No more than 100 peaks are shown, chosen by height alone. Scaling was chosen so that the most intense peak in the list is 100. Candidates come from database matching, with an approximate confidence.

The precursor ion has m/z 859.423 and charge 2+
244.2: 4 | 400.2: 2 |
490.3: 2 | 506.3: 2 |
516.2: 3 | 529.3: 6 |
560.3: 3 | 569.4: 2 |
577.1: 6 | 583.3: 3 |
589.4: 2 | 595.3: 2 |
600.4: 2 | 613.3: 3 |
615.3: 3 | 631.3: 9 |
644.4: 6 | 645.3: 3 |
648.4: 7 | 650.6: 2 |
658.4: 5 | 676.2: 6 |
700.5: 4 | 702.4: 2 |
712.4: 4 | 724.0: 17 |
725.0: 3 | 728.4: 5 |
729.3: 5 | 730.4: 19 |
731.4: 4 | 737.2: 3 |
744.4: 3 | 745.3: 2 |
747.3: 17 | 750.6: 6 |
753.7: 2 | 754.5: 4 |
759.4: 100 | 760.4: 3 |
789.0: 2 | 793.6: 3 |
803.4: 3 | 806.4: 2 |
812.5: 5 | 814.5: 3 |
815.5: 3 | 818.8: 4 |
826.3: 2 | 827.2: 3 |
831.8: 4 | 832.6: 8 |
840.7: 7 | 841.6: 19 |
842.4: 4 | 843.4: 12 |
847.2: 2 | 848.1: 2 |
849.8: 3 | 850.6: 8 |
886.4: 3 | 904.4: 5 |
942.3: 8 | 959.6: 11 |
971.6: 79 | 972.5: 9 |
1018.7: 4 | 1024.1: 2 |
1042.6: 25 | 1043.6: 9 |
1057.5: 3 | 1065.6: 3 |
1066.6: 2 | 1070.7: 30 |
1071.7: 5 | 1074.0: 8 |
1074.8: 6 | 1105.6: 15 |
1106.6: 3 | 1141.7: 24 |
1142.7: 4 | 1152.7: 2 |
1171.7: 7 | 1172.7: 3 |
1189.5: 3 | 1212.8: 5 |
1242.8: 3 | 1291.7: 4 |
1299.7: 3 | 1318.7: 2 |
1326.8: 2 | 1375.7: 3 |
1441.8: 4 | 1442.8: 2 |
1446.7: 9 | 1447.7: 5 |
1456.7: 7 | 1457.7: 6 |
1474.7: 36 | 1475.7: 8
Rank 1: FEDNAAVIVDDEGVPK (high)
Modified residues: none | Molecular formula: C75H116N18O28 | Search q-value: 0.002 | Measured neutral mass: 1716.831 Da
Fragment assignments: 244.2 is y2 +PK | 400.2 is y4 +GV | 529.3 is y5 +E | 644.4 is y6 +D | 759.4 is y7 +D | 971.6 is y9 +IV | 1070.7 is y10 +V | 1141.7 is y11 +A | 1212.8 is y12 +A | 1326.8 is y13 +N | 1441.8 is y14 +D | 506.3 is b4 | 648.4 is b6 +AA | 747.3 is b7 +V | 959.6 is b9 +IV | 1189.5 is b11 +DD | 1318.7 is b12 +E | 1375.7 is b13 +G | 1474.7 is b14 +V | 560.3 is b5-NH3 | 631.3 is b6-NH3 | 730.4 is b7-NH3 | 843.4 is b8-NH3 | 1057.5 is b10-NH3 | 1456.7 is b14-H2O | 1446.7 is a14 | 850.6 is p-H2O++ | 645.3 is y6 iso1 | 731.4 is b7-NH3 iso1 | 760.4 is y7 iso1 | 972.5 is y9 iso1 | 1071.7 is y10 iso1 | 1142.7 is y11 iso1 | 1442.8 is y14 iso1 | 1475.7 is b14 iso1

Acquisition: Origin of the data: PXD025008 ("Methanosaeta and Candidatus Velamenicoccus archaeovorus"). Recorded for this sample: run type: fraction series; organism: Methanosaeta and Candidatus Velamenicoccus archaeovorus (enrichment culture); material: cells; medium: methanogenic medium with limonene as carbon source; fraction: gel slice 10. The digesting enzyme was trypsin. These are CID spectra acquired on LTQ Orbitrap Velos. Fragment masses are of low resolution, good to about 0.5 m/z.